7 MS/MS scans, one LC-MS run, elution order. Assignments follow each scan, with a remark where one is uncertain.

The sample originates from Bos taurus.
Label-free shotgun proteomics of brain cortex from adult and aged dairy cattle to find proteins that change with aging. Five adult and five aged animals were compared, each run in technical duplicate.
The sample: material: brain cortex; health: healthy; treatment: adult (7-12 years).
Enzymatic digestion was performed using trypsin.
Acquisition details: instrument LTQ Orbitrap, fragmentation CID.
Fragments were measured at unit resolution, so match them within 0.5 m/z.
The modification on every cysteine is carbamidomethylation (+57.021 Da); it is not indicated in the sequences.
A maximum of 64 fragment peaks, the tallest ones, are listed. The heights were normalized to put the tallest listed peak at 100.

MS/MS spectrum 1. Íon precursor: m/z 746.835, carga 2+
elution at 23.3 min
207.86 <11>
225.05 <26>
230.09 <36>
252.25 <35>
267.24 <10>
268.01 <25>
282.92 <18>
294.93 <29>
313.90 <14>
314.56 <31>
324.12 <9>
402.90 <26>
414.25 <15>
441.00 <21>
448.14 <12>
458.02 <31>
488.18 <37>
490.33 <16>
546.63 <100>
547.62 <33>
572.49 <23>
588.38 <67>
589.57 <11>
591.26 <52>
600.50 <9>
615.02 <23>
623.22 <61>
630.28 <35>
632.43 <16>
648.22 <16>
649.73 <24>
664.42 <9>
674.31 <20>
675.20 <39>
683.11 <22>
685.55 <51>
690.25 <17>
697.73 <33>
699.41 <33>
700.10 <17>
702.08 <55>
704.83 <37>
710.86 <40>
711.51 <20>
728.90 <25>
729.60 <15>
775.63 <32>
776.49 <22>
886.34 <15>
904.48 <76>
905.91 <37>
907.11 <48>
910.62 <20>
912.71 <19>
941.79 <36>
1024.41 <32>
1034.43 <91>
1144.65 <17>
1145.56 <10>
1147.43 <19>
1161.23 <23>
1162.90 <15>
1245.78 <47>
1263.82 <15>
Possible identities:
- TQTQEETQ[+0.9840]NQER, probability 0.45
- TQTQEETQN[+0.9840]QER, probability 0.30
- TQTQEETQNQ[+0.9840]ER, probability 0.10
Ion assignments for the first candidate: y5 675.20, y8 1034.43, y10++ 632.43, b2 230.09, b5 588.38, y3-H2O 414.25, b5 M+1 589.57

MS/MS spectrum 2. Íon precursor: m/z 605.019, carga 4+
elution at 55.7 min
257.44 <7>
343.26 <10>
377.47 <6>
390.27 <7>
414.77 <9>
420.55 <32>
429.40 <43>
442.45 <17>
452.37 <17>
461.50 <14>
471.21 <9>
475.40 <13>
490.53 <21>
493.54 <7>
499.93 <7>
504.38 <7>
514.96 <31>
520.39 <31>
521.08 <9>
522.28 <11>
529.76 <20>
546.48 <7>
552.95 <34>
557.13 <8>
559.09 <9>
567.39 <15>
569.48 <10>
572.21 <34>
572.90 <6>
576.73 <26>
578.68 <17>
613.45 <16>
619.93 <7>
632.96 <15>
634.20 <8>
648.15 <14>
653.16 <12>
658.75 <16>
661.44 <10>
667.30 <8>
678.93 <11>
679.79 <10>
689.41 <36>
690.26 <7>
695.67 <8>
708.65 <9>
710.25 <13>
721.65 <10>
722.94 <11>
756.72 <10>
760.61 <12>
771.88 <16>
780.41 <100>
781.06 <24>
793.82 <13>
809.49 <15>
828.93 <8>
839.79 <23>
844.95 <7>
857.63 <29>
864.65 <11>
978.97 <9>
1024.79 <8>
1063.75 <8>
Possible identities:
- ADQHGKPYCVCQDPASCPPTK with an M+1 precursor, probability 0.90
PTMs: only the fixed ones; Chemical formula: C100H154N30O34S3; Monoisotopic mass: 2415.0406 Da; Cleavages seen: 6 of 20
Ion assignments: y4 442.45, y6 689.41, y8 857.63, y8++ 429.40, b4 452.37, b12++ 722.94, b13++ 780.41, b14++ 828.93, b15++ 864.65, y7 or y13++ 760.61, y6 M+1 690.26

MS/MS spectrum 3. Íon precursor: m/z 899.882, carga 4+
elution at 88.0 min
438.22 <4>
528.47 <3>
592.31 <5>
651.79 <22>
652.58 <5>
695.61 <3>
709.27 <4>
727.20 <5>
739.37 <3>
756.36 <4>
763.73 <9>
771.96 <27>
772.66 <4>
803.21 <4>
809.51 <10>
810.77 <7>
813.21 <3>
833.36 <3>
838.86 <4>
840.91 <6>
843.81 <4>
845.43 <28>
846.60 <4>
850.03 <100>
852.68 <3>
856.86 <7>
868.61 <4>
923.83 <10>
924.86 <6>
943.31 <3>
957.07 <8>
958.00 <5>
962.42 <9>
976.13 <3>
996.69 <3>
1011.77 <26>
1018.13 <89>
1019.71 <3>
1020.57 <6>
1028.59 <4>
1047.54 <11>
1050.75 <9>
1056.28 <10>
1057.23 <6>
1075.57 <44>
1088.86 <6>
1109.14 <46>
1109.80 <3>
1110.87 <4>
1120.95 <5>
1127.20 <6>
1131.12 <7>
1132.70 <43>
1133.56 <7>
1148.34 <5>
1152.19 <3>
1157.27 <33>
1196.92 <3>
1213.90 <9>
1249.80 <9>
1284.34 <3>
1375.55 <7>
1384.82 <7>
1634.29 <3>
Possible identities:
- TVATGDPADEAAALPGHPQDTYDPEADHECCER with an M+1 precursor, probability 0.60
- TVATGDPADEAAALPGHPQ[+0.9840]DTYDPEADHECCER, probability 0.25
Ion assignments for the first candidate: y10++ 651.79, y11++ 709.27, y16++ 1011.77, y19++ 1157.27, y19+++ 771.96, y20++ 1213.90, y20+++ 809.51, y24++ 1384.82, y24+++ 923.83, y27+++ 1018.13, y28+++ 1056.28, y29+++ 1075.57, y31+++ 1132.70, b11 1028.59

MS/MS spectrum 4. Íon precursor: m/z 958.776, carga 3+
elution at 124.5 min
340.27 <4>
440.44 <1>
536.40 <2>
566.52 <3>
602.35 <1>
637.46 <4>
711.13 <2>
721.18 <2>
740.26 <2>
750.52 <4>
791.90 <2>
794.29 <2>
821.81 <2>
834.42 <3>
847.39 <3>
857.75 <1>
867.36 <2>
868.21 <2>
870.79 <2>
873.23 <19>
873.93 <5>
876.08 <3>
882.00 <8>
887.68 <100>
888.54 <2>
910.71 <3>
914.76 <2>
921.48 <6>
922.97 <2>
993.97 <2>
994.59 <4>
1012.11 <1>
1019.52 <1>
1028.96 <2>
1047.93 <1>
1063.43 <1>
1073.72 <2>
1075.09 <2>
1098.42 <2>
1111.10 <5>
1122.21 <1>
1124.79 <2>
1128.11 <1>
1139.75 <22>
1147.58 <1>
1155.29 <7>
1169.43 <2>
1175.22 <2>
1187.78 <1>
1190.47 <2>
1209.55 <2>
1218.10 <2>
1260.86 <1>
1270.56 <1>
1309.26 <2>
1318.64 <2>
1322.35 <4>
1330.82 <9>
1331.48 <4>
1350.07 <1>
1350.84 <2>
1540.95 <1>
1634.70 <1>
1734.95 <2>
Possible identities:
- ITPGAR[+0.9840]GSFSEEYKQLDEDLAACCR, probability 0.95
PTMs: citrullination on R6; Chemical formula: C120H188N34O44S2; Monoisotopic mass: 2873.2960 Da; Cleavages seen: 6 of 24
Ion assignments: y4 566.52, y6 750.52, y8 994.59, y19++ 1139.75, y23++ 1330.82, y23+++ 887.68, y24+++ 921.48, b21++ 1155.29, y7-H2O 847.39

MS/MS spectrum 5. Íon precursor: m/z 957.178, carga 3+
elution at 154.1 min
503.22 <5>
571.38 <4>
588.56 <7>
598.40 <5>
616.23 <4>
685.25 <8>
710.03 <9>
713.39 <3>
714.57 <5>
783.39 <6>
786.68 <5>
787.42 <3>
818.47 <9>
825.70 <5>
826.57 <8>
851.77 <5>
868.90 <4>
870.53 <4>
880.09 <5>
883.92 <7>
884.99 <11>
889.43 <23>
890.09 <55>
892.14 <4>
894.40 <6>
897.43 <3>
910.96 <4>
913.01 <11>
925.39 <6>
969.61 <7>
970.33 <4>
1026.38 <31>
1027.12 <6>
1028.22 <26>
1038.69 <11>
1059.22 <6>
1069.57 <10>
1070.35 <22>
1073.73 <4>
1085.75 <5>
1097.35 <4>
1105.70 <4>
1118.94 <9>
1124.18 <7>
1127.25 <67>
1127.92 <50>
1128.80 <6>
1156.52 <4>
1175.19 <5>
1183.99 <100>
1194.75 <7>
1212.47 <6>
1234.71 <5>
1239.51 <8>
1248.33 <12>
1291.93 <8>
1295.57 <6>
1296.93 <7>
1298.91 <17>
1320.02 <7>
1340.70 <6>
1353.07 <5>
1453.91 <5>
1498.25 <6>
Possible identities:
- MAATQIDSLCPQVINAALTLAARPQSK with an M+1 precursor, probability 0.30
- MAATQIDSLCPQ[+0.9840]VINAALTLAARPQSK, probability 0.10
Ion assignments for the first candidate: y8 870.53, y13 1340.70, y14 1453.91, y17++ 889.43, y18++ 969.61, y19++ 1026.38, y20++ 1069.57, y21++ 1127.25, y22++ 1183.99, b5 503.22, b6 616.23, b8 818.47, b22++ 1127.92

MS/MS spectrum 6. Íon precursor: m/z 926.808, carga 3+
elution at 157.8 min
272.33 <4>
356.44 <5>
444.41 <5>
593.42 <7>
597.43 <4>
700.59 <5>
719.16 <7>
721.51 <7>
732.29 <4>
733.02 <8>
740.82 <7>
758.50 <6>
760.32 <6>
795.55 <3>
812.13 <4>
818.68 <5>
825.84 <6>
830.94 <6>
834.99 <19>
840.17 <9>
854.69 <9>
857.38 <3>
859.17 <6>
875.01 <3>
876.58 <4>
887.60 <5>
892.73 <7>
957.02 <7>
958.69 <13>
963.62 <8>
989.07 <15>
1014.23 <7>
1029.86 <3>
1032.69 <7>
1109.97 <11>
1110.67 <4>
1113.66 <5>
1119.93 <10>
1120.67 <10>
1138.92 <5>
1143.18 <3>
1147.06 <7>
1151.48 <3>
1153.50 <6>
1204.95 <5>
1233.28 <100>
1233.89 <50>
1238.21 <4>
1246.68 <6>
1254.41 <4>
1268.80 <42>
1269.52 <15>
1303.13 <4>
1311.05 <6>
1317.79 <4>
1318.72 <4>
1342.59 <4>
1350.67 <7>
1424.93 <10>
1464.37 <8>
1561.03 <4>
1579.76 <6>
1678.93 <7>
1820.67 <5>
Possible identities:
- AAVAPEEVSEVIFGHVLAAGCGQNPVR with an M+1 precursor, probability 0.90
PTMs: only the fixed ones; Chemical formula: C121H193N35O38S; Monoisotopic mass: 2776.3966 Da; Cleavages seen: 11 of 26
Ion assignments: y8 887.60, y8++ 444.41, y9 958.69, y21++ 1119.93, y23++ 1233.28, y24++ 1268.80, b9 854.69, b13 1342.59, b14++ 700.59, b16++ 818.68, b17++ 875.01, b23++ 1147.06, y16-NH3++ or y24-H2O+++ 840.17

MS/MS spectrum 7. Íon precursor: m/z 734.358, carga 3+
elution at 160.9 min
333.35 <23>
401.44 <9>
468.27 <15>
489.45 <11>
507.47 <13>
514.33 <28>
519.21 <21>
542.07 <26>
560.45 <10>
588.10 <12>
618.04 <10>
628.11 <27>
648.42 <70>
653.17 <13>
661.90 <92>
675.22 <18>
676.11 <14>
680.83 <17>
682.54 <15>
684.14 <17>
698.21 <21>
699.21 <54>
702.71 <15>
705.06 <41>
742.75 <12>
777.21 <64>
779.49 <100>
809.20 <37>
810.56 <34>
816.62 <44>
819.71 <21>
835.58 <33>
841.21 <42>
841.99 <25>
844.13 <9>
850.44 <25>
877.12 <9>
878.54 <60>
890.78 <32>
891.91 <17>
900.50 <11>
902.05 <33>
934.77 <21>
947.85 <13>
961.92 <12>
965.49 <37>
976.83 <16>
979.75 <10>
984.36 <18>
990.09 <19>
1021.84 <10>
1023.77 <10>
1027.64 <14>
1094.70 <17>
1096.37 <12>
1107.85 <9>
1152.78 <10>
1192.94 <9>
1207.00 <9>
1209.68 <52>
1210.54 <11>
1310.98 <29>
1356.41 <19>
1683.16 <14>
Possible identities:
- SPESLPSPAVEDIVMEWEGK with an M+1 precursor, probability 0.99
PTMs: none; Chemical formula: C97H150N22O34S; Monoisotopic mass: 2199.0406 Da; Cleavages seen: 10 of 19
Ion assignments: y3 333.35, y5 648.42, y6 779.49, y7 878.54, y15++ 844.13, y16++ 900.50, b5 514.33, b10 965.49, b11 1094.70, b12 1209.68, b13++ 661.90, b15++ 777.21, b17++ 934.77, b19++ 1027.64, b13-H2O++ 653.17, b18-H2O++ 990.09, b12 M+1 1210.54